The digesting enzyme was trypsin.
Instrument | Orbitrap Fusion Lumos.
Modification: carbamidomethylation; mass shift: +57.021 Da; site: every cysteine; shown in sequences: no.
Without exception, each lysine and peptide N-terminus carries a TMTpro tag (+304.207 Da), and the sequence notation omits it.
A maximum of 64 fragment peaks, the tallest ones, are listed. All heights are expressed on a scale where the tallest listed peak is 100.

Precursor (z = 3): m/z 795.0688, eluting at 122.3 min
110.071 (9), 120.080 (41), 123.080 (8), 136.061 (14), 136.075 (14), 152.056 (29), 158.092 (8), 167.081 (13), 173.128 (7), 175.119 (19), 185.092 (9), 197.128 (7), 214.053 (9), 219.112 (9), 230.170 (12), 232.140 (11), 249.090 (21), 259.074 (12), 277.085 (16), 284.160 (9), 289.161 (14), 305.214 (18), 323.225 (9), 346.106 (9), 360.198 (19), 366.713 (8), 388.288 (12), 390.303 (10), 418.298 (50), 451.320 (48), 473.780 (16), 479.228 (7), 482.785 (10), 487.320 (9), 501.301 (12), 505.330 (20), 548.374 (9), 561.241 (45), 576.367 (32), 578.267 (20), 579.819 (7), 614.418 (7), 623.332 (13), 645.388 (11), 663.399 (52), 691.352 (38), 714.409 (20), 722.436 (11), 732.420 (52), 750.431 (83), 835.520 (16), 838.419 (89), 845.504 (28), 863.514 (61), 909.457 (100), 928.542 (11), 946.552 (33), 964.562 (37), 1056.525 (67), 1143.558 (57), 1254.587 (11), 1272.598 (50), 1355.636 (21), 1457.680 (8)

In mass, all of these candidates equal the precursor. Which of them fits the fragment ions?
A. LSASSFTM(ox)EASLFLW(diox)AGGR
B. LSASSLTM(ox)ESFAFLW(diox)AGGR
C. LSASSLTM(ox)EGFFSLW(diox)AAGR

Which one? B, LSASSLTM(ox)ESFAFLW(diox)AGGR.

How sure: probable
Fragment ions: y(1) 175.119 | y(2) 232.140 | y(3) 289.161 | y(4) 360.198 | y(5) 578.267 | y(6) 691.352 | y(7) 838.419 | y(8) 909.457 | y(9) 1056.525 | y(10) 1143.558 | y(11) 1272.598 | b(1) 418.298 | b(2) 505.330 | b(3) 576.367 | b(4) 663.399 | b(5) 750.431 | b(6) 863.514 | b(7) 964.562 | y(1)-17 158.092 | y(5)-17 561.241 | y(11)-18 1254.587 | y(12)-64 1355.636 | b(2)-18 487.320 | b(4)-18 645.388 | b(5)-18 732.420 | b(6)-18 845.504 | b(7)-18 946.552 | a(1) 390.303 | a(3) 548.374 | a(5) 722.436 | a(6) 835.520 | internal FA 219.112 | internal TM(ox) 249.090 | internal M(ox)E-18 259.074 | internal M(ox)E 277.085 | internal FLW(diox) 479.228 | imm. F 120.080 | intact tag 305.214